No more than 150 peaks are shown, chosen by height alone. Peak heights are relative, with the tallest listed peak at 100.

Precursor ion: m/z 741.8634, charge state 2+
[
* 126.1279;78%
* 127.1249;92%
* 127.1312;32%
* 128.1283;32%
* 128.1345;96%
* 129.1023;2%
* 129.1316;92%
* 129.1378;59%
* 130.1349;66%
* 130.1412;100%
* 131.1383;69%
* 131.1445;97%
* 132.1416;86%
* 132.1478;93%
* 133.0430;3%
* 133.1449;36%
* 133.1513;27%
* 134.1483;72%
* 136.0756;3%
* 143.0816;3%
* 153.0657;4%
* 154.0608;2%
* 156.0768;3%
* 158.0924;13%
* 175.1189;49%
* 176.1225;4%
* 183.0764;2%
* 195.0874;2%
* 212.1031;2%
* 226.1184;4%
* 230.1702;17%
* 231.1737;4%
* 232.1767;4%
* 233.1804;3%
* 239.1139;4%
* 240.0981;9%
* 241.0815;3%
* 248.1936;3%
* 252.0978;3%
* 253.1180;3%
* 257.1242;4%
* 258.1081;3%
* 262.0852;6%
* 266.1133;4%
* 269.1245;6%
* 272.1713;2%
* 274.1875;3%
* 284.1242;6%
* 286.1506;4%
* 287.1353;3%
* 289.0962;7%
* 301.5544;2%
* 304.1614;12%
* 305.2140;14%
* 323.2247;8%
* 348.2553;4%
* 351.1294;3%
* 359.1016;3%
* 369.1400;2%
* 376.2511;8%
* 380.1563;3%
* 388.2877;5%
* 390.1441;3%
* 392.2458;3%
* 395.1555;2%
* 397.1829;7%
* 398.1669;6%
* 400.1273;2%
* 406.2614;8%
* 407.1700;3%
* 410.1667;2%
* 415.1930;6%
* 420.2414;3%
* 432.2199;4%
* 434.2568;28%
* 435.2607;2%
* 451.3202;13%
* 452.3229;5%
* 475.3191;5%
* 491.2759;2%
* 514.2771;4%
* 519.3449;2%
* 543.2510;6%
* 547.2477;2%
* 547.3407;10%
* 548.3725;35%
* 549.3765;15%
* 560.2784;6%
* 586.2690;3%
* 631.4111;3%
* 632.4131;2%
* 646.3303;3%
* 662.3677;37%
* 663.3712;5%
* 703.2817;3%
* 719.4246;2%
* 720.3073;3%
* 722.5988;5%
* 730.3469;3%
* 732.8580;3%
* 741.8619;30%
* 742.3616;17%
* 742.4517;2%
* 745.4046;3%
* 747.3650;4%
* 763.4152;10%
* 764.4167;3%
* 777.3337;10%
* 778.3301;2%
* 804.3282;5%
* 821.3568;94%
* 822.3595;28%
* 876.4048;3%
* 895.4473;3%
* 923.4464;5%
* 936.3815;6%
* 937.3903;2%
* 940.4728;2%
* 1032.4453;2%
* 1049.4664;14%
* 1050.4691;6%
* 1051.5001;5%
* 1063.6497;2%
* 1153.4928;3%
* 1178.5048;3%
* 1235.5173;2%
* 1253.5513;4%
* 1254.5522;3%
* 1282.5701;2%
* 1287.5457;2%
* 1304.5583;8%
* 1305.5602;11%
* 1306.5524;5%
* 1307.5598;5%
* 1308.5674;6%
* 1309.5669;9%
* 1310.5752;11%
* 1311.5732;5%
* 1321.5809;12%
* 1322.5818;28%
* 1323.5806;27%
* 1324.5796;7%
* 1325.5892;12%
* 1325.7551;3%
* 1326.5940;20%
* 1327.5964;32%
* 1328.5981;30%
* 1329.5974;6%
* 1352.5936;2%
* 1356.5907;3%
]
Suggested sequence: [TMTpro]-ELDTC[Carbamidomethyl]QQER
Conf.: secure
Modified residues: a TMTpro tag on the N-terminus and carbamidomethylation on C5
Chemical formula: C53[13C]7H100N16[15N]2O23S
Calculated monoisotopic mass: 1481.7105 Da
Intensity explained: 75%
Neutral mass: 1481.712 Da
Stretches of unproven order: none
Identified fragments: 126.1279 tag reporter, 127.1249 tag reporter, 127.1312 tag reporter, 128.1283 tag reporter, 128.1345 tag reporter, 129.1316 tag reporter, 129.1378 tag reporter, 130.1349 tag reporter, 130.1412 tag reporter, 131.1383 tag reporter, 131.1445 tag reporter, 132.1416 tag reporter, 132.1478 tag reporter, 133.0430 C(cam) immonium, 133.1449 tag reporter, 133.1513 tag reporter, 134.1483 tag reporter, 158.0924 y1-NH3, 175.1189 y1, 176.1225 y1+i, 240.0981 int QE-H2O, 257.1242 int QQ, 258.1081 int QE, 262.0852 int TC[Carbamidomethyl], 286.1506 y2-H2O, 287.1353 y2-NH3, 289.0962 int C[Carbamidomethyl]Q, 304.1614 y2, 305.2140 whole tag, 390.1441 int TC[Carbamidomethyl]Q, 406.2614 a1, 415.1930 y3-NH3, 432.2199 y3, 434.2568 b1, 435.2607 b1+i, 519.3449 a2, 543.2510 y4-NH3, 547.3407 b2, 560.2784 y4, 662.3677 b3, 663.3712 b3+i, 703.2817 y5-NH3, 720.3073 y5, 732.8580 precursor-H2O^2, 741.8619 precursor^2, 742.3616 precursor^2+i, 745.4046 b4-H2O, 763.4152 b4, 764.4167 b4+i, 804.3282 y6-NH3, 821.3568 y6, 822.3595 y6+i, 895.4473 a5, 923.4464 b5, 936.3815 y7, 937.3903 y7+i, 1032.4453 y8-NH3, 1049.4664 y8, 1050.4691 y8+i, 1051.5001 b6

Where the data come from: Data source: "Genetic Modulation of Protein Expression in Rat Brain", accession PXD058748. The sample under study is from Rattus norvegicus. Enzymatic digestion was performed using trypsin. Spectra were recorded on Orbitrap Fusion using HCD fragmentation.